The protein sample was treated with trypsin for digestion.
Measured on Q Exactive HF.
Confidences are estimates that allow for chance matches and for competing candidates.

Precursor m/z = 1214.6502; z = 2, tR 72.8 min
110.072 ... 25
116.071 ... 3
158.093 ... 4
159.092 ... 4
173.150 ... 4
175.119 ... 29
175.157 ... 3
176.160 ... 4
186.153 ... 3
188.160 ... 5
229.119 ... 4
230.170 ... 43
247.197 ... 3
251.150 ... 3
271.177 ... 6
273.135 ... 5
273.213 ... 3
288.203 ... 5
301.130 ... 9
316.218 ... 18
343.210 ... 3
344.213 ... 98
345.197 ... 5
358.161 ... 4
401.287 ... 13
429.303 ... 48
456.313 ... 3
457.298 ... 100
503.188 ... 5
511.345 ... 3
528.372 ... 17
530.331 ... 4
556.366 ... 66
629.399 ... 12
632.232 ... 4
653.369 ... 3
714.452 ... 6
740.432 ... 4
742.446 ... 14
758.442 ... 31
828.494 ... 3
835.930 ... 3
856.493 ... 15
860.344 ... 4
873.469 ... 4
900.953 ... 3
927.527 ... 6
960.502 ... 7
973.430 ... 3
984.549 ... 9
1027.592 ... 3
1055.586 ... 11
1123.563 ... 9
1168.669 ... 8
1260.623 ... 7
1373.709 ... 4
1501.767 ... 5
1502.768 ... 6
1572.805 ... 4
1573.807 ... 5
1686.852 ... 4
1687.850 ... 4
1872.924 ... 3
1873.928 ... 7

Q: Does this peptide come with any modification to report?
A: Yes, it is modified: a TMT 6/10/11-plex tag on the N-terminus.

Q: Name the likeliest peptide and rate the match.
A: {"(+229.16)-NLVWNAGALHYSDEVEIIR": "99%"}

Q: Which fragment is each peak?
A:
110.072 immonium H
158.093 y1-NH3
159.092 immonium W
175.119 y1
229.119 int. EV
230.170 tag ion
251.150 int. LH
271.177 y2-NH3
273.135 int. WN-CO
288.203 y2
301.130 int. WN
316.218 a1
344.213 b1
358.161 int. EVE
401.287 y3
429.303 a2
457.298 b2
503.188 int. HYSD
528.372 a3
530.331 y4
556.366 b3
629.399 y5
653.369 b10++
714.452 a4
740.432 y6-H2O
742.446 b4
758.442 y6
828.494 a5
835.930 b13++
856.493 b5
873.469 y7
927.527 b6
960.502 y8
984.549 b7
1027.592 a8
1055.586 b8
1123.563 y9
1168.669 b9
1260.623 y10
1373.709 y11
1501.767 y13
1502.768 y13 iso1
1572.805 y14
1573.807 y14 iso1
1686.852 y15
1687.850 y15 iso1
1872.924 y16
1873.928 y16 iso1